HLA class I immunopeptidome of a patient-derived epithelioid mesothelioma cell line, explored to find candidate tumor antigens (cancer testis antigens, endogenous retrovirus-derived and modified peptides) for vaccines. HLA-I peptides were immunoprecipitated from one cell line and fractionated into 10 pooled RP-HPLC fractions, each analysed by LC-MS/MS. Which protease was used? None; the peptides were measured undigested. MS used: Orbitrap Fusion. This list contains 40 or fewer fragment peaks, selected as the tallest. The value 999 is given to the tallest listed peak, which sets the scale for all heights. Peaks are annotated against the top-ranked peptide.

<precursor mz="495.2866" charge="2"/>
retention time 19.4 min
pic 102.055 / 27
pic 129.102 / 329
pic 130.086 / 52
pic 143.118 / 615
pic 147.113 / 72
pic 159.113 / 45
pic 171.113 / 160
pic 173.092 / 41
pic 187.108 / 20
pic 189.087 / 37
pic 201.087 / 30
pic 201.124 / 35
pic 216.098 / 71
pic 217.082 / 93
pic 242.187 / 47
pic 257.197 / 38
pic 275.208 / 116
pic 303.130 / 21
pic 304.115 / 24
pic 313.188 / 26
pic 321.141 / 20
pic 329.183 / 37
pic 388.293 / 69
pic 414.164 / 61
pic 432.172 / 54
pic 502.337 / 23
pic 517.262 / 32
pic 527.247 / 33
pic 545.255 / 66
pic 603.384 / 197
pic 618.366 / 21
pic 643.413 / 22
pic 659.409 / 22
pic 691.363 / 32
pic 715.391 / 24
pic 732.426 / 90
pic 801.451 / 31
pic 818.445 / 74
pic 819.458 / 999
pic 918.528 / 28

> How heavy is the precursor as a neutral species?
Computed: 988.559 Da. Method: (m/z − 1.00728) × 2.

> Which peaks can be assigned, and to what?
147.113,y(1)
275.208,y(2)
388.293,y(3)
603.384,y(5)
732.426,y(6)
819.458,y(7)
918.528,y(8)
171.113,b(2)
129.102,y(1)-H2O
130.086,y(1)-NH3
257.197,y(2)-H2O
801.451,y(7)-H2O
143.118,a(2)
159.113,internal-VS-CO
187.108,internal-VS
189.087,internal-SE-CO
216.098,internal-SQ
217.082,internal-SE
242.187,internal-LK
304.115,internal-SES
329.183,internal-SQL
432.172,internal-SESQ
102.055,imm(E)

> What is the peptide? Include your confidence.
AVSESQLKK
Confidence: secure

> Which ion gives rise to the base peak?
At m/z 819.458: y(7), corresponding to the last 7 residues (SESQLKK), charge 1+.

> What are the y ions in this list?
y1, y2, y3, y5, y6, y7 and y8.